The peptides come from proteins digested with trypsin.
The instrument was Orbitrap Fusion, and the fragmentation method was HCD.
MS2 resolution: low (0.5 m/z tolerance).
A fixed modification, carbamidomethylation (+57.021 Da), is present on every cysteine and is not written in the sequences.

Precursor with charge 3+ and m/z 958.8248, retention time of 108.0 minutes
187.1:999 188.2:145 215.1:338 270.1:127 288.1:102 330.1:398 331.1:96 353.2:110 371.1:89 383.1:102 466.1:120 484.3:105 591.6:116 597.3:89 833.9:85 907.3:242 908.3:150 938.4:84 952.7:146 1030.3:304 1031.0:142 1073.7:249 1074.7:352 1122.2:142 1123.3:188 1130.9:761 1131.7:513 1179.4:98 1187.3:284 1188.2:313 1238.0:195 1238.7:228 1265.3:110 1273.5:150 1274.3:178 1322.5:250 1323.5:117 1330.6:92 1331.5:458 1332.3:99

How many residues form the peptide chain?
Peptide length = 25 residues.

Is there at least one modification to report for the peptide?
The answer is no.

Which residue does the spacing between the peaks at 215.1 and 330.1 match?
The match is aspartate (D): gap 115.0, residue mass 115.0.

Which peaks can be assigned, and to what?
288.1 (y2 +IR) | 1322.5 (y11) | 833.9 (y14++ +ELT) | 907.3 (y15++ +F) | 1030.3 (y17++ +FV) | 1073.7 (y18++ +S) | 1130.9 (y19++ +N) | 1187.3 (y20++ +L) | 1238.0 (y21++ +T) | 1273.5 (y22++ +A) | 1330.6 (y23++ +D) | 215.1 (b2 +TL) | 330.1 (b3 +D) | 270.1 (y2-H2O) | 383.1 (b4-H2O) | 484.3 (b5-H2O) | 597.3 (b6-H2O) | 187.1 (a2) | 1323.5 (y11 13C)

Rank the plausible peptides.
TLDATLNSFVFELTGSTEEIDRFIR
Certainty: near certain

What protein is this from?
Acetolactate synthase small subunit (ilvN, A0A1S1P219), residues 131 to 155.

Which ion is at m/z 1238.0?
That peak, m/z 1238.0, is y21++: the last 21 residues (TLNSFVFELTGSTEEIDRFIR), charge 2+.

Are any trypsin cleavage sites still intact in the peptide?
1 missed, following R22.

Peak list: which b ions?
b2 and b3.